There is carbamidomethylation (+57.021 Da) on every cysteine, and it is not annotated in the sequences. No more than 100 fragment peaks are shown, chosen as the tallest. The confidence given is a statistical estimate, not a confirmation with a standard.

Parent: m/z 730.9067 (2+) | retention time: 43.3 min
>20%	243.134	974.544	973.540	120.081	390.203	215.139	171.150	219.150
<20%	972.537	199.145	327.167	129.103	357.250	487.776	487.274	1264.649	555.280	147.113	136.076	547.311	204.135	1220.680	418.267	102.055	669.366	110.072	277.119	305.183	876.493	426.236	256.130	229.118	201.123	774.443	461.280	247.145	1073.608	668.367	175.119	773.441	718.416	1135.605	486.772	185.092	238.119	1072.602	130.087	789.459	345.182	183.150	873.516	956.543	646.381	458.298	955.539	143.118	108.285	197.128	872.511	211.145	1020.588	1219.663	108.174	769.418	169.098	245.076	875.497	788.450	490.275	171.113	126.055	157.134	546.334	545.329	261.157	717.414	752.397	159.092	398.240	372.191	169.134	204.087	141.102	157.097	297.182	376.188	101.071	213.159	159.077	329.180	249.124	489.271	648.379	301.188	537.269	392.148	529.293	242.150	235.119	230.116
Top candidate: LEFVPSAAVELTGK (firm, 99%)
Mods: none; Chemical formula: C67H109N15O21; Cleavages seen: 11 of 13; From protein: Apolipophorins (Q9U943); Position in protein: 854-867; Observed mass: 1459.799 Da
Fragment ions: imm. E at 102.06, imm. F at 120.08, y1-H2O at 129.10, y1-NH3 at 130.09, int. AV-CO at 143.12, y1 at 147.11, int. PS-CO at 157.10, int. SA at 159.08, int. VP-CO at 169.13, int. AV at 171.11, int. PS at 185.09, int. VP at 197.13, int. VE-CO at 201.12, y2 at 204.14, a2 at 215.14, int. FV-CO at 219.15, int. VE at 229.12, int. SAA at 230.12, int. PSA-H2O at 238.12, int. AAV at 242.15, b2 at 243.13, int. FV at 247.15, int. EF-CO at 249.12, int. PSA at 256.13, int. EF at 277.12, y3 at 305.18, int. PSAA at 327.17, int. SAAV at 329.18, b3-H2O at 372.19, int. EFV at 376.19, b3 at 390.20, y4 at 418.27, int. PSAAV at 426.24, a4 at 461.28, y10(2+) at 486.77, b4 at 489.27, y5 at 547.31, int. PSAAVE at 555.28, y6 at 646.38, y7 at 717.41, y8 at 788.45, y10 at 972.54

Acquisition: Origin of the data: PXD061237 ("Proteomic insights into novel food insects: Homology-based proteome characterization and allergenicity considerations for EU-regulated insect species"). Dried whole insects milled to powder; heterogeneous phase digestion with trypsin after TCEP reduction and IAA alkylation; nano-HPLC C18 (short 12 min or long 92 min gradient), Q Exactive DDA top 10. Recorded for this sample: material: dried whole insect powder. Digestion: trypsin. Data were collected on Q Exactive HF.